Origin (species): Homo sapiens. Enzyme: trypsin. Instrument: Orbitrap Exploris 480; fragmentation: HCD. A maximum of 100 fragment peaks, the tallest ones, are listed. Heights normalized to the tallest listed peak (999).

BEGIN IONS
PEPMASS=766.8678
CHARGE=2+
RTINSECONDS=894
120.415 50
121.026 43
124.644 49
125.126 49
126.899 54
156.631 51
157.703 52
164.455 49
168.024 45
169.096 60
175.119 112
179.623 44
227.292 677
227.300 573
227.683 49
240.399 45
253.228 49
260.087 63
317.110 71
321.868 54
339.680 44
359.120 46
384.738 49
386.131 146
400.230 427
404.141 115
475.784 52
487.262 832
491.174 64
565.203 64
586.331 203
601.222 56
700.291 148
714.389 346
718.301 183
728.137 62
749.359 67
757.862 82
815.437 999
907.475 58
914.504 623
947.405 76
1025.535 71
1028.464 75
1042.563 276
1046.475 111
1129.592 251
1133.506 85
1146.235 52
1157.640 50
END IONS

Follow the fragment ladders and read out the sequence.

The precursor sits at m/z 766.8678 with charge 2+, so the neutral mass is 1531.721 Da.

y ladder, starting at 19.018 for water plus a proton, read from the C-terminus:
y1 175.119: +156.101 = R
y3 400.230: +225.111 = tentatively P + Q, order unknown
y4 487.262: +87.032 = S
y5 586.331: +99.069 = V
y6 714.389: +128.058 = Q
y7 815.437: +101.048 = T
y8 914.504: +99.067 = V
y9 1042.563: +128.059 = Q
y10 1129.592: +87.029 = S
MH+ - last y ion: 403.14 = unidentified residues

Reading from the N-terminal end, the b series starts at a proton (1.007):
b(n) 317.110: +316.103 = unidentified residues
b(n) 404.141: +87.031 = S
b(n) 491.174: +87.033 = S
b(n) 718.301: +227.127 = tentatively A + R, or L/I + N, or Q + V, order unknown
b(n) 947.405: +229.104 = tentatively Q + T, order unknown
b(n) 1046.475: +99.070 = V
b(n) 1133.506: +87.031 = S
What remains between the final b ion and the whole peptide (MH+, less water)? 381.21 = unidentified residues

Together the steps give <316.103>SSQVTQVS<225.111>R, with each open stretch written as its mass.

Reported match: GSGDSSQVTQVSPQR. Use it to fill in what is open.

316.103 Da is GSGD, whose residues add up to 316.102.
225.111 Da is PQ, whose residues add up to 225.111.
Total: 1531.723 Da calculated, 1531.721 Da from the precursor.

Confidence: 0.99
Interpreted peaks:
815.44 y7
487.26 y4
914.50 y8
400.23 y3
714.39 y6
1042.56 y9
1129.59 y10
586.33 y5
718.30 b8
700.29 b8-H2O
386.13 b5-H2O
404.14 b5
175.12 y1
1046.48 b11
1133.51 b12
757.86 parent-H2O(2+)
947.41 b10
1028.46 b11-H2O
317.11 b4
1025.54 y9-NH3
491.17 b6
260.09 internal SGD
601.22 b7-H2O